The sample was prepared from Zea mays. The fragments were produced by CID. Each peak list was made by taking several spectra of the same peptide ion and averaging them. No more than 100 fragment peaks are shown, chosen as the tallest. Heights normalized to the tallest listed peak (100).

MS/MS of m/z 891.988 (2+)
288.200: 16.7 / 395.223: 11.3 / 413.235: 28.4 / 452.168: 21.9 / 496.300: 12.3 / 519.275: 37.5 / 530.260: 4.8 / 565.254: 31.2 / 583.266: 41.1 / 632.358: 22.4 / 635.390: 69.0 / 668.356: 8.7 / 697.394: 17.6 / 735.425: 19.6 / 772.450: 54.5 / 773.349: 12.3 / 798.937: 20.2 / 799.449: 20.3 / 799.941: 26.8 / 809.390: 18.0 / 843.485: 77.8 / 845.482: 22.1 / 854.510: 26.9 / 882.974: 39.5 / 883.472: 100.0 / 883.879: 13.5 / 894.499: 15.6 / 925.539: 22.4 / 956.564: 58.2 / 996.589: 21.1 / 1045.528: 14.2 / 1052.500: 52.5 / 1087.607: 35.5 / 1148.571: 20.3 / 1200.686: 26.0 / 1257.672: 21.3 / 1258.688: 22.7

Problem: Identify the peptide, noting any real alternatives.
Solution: EGPGELLMLAHPLHLR
Match confidence: firm, 99%
Could also be: none found

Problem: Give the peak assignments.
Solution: 288.200 = y2, 413.235 = GELL internal, 452.168 = b5-H2O, 565.254 = b6-H2O, 583.266 = b6, 635.390 = y5, 772.450 = y6, 798.937 = y14^2, 799.449 = y14^2+i, 799.941 = y14^2+2i, 843.485 = y7, 882.974 = precursor-H2O^2, 883.472 = precursor-NH3^2, 956.564 = y8, 1087.607 = y9, 1148.571 = b11, 1200.686 = y10

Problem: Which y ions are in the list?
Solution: y2, y5, y6, y7, y8, y9, y10 and y14.